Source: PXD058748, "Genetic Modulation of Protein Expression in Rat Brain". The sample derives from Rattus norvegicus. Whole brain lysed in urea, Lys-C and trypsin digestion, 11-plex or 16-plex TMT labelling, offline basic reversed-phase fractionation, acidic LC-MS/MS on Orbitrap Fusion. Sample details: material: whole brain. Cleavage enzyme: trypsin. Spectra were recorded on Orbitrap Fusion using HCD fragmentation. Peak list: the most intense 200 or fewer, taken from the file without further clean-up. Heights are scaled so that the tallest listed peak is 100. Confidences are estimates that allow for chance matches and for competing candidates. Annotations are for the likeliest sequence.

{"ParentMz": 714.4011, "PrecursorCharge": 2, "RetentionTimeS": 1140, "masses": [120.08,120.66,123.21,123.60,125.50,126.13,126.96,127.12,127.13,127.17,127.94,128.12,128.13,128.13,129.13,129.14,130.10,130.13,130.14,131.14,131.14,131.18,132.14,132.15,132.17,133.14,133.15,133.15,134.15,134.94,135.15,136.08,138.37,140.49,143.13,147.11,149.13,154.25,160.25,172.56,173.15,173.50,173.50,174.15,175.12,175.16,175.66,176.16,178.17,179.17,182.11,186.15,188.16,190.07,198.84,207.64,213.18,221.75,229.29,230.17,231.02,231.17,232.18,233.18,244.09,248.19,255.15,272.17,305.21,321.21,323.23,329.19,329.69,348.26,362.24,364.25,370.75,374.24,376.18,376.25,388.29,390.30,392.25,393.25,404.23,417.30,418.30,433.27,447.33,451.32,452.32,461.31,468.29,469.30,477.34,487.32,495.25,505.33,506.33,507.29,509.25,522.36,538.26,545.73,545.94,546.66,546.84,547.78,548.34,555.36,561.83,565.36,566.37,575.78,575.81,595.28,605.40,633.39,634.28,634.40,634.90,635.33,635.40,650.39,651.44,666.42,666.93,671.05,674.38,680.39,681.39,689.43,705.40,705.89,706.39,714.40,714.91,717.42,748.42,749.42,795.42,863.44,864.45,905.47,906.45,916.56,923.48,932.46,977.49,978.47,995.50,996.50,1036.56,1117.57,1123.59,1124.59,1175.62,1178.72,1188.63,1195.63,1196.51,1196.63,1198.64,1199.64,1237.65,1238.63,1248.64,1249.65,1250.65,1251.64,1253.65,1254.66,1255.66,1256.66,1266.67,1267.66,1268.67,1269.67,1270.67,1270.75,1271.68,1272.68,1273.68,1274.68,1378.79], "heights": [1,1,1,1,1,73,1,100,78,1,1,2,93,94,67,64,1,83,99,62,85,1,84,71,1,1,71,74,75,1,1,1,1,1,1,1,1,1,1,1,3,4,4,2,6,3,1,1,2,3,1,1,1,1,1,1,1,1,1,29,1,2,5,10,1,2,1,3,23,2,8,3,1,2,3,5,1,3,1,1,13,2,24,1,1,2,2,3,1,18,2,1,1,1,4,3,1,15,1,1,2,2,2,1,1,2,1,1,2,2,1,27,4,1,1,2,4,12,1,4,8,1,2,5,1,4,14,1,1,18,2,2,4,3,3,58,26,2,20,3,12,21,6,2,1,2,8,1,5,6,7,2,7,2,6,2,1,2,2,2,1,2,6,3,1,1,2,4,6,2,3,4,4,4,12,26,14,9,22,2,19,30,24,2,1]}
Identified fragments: 451.32 y1 +K[+304.2071]; 565.36 y2 +N; 680.39 y3 +D; 795.42 y4 +D; 923.48 y5 +Q; 1036.56 y6 +L; 392.25 b1 +[+304.2071]-S; 505.33 b2 +L; 633.39 b3 +Q; 748.42 b4 +D; 863.44 b5 +D; 977.49 b6 +N; 548.34 y2-NH3; 905.47 y5-H2O; 906.45 y5-NH3; 487.32 b2-H2O; 364.25 a1; 477.34 a2; 605.40 a3; 705.40 precursor-H2O(2+); 705.89 precursor-NH3(2+); 714.40 precursor(2+); 305.21 intact tag; 126.13 reporter ion; 127.12 reporter ion; 127.13 reporter ion; 128.12 reporter ion; 128.13 reporter ion; 128.13 reporter ion; 129.13 reporter ion; 129.14 reporter ion; 130.13 reporter ion; 130.14 reporter ion; 131.14 reporter ion; 131.14 reporter ion; 132.14 reporter ion; 132.15 reporter ion; 133.14 reporter ion; 133.15 reporter ion; 133.15 reporter ion; 134.15 reporter ion; 135.15 reporter ion; 393.25 b1 iso1; 452.32 y1 iso1; 506.33 b2 iso1; 566.37 y2 iso1; 634.40 b3 iso1; 635.40 b3 iso2; 681.39 y3 iso1; 706.39 precursor-NH3(2+) iso1; 714.91 precursor(2+) iso1; 749.42 b4 iso1; 864.45 b5 iso1
First choice: [+304.2071]-SLQDDNK[+304.2071], probability 0.99
Molecular formula: C48[13C]14H104N12[15N]4O21
Monoisotopic mass: 1426.7913 Da
Share of listed intensity explained: 78%
Bond coverage: 6 of 6
Order taken from the database: none